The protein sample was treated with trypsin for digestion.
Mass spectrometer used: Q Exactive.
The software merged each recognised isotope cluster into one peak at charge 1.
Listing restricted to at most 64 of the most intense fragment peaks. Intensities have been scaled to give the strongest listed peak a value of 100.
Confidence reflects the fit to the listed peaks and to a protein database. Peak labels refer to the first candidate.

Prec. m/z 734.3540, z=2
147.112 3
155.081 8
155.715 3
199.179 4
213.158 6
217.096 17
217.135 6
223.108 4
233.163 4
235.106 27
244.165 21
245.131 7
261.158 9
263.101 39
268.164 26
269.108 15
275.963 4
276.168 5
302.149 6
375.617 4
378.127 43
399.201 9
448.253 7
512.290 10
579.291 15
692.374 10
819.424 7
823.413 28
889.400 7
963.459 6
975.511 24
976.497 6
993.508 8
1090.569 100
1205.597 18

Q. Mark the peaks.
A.
  244.165 y2
  448.253 y4
  579.291 y5
  692.374 y6
  823.413 y7
  1090.569 y10
  1205.597 y11
  263.101 b2
  378.127 b3
  889.400 b8
  976.497 y9-NH3
  235.106 a2
  155.081 int(PG)
  217.135 int(LM-CO)
  245.131 int(LM)
  268.164 int(PGL)
  276.168 int(FK)
  302.149 int(GLM)
  399.201 int(PGLM)
  512.290 int(PGLML)

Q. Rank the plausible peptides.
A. FDDPGLMLMGFKP
Reliability: 0.99

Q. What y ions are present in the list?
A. y2, y4, y5, y6, y7, y10 and y11.

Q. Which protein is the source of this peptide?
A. X-ray repair cross-complementing protein 6 (XRCC6, P12956), residues 340 to 352.

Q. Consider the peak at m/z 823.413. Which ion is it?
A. m/z: 823.413 | Ion: y7 | Description: the last 7 residues (MLMGFKP), charge 1+

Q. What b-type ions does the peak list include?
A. b2, b3 and b8.